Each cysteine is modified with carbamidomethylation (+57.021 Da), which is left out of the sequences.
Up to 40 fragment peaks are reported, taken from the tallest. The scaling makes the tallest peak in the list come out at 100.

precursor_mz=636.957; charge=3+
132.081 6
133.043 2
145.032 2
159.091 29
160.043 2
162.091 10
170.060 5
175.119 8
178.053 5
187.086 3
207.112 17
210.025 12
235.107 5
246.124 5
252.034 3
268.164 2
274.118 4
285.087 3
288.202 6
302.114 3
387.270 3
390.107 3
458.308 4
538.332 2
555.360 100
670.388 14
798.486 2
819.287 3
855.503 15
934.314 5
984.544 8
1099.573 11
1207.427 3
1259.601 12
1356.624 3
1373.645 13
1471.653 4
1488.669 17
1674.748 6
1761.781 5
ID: FSWDNCDEGKDPAVIR
Match probability: 99%
Modifications: only the fixed ones | Calculated monoisotopic mass: 1907.8472 Da | Matched intensity: 83% | Protein match: Ganglioside GM2 activator (GM2A, P17900) | Protein positions: 34-49 | Observed mass: 1907.849 Da
Ion assignments:
132.081 6 none
133.043 2 imm. C(cam)
145.032 2 none
159.091 29 imm. W
160.043 2 none
162.091 10 none
170.060 5 none
175.119 8 y1
178.053 5 none
187.086 3 none
207.112 17 a2
210.025 12 none
235.107 5 b2
246.124 5 int SW-CO
252.034 3 none
268.164 2 int PAV
274.118 4 int SW
285.087 3 none
288.202 6 y2
302.114 3 int WD
387.270 3 y3
390.107 3 int DNC
458.308 4 y4
538.332 2 y5-NH3
555.360 100 y5
670.388 14 y6
798.486 2 y7
819.287 3 none
855.503 15 y8
934.314 5 none
984.544 8 y9
1099.573 11 y10
1207.427 3 none
1259.601 12 y11
1356.624 3 y12-NH3
1373.645 13 y12
1471.653 4 y13-NH3
1488.669 17 y13
1674.748 6 y14
1761.781 5 y15

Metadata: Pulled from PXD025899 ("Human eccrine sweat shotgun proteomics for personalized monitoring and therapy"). This sample is of Homo sapiens origin. Conditions of this sample: material: eccrine sweat; clinical group: healthy. Enzyme used for proteolysis: trypsin. The peptides were measured on Q Exactive Plus. Peaks come from MaxQuant's processed lists, in which most multiply charged fragments are given as 1+.